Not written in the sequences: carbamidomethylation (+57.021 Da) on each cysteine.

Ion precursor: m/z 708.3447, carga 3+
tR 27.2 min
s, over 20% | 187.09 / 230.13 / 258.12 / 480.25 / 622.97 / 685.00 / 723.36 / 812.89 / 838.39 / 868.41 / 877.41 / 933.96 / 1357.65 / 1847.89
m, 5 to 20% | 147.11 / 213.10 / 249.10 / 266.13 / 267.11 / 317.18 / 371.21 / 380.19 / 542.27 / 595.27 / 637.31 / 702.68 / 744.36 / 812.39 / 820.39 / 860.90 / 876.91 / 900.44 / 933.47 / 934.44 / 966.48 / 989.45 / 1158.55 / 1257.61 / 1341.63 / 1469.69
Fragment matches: 147.11 is y1 +K, 480.25 is y4 +GFE, 595.27 is y5 +D, 723.36 is y6 +K, 838.39 is y7 +D, 966.48 is y8 +K, 1257.61 is y11 +SGF, 812.39 is y14++ +HQT, 876.91 is y15++ +E, 933.47 is y16++ +L, 258.12 is b2 +AW, 371.21 is b3 +L, 637.31 is b5 +EH, 1847.89 is b16, 820.39 is y7-H2O, 1341.63 is y12-NH3, 1469.69 is y13-NH3, 868.41 is y15-NH3++, 230.13 is a2, 702.68 is p-NH3+++, 249.10 is internal EH-H2O, 266.13 is internal HQ, 267.11 is internal EH, 380.19 is internal LEH
Likeliest peptide: AWLEHQTSGFKDKDGFEK
P(correct): 99%
Close rivals: -
Formula: C96H139N25O30
Calculated monoisotopic mass: 2122.0120 Da
Share of listed intensity explained: 56%
Bond coverage: 12 of 17
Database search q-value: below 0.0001
Protein's organism: Sordaria macrospora
Stretches of unproven order: A1-W2, Q6-T7, S8-F10, G15-F16

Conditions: The sample was obtained from Sordaria macrospora. Sample details: strain: R19027 (wild type); genotype: wild type; genome: PRJNA391581; material: mycelium; time: 7 days; medium: BMM liquid medium; method: trypsin digestion, pH 8. The protein sample was treated with trypsin for digestion.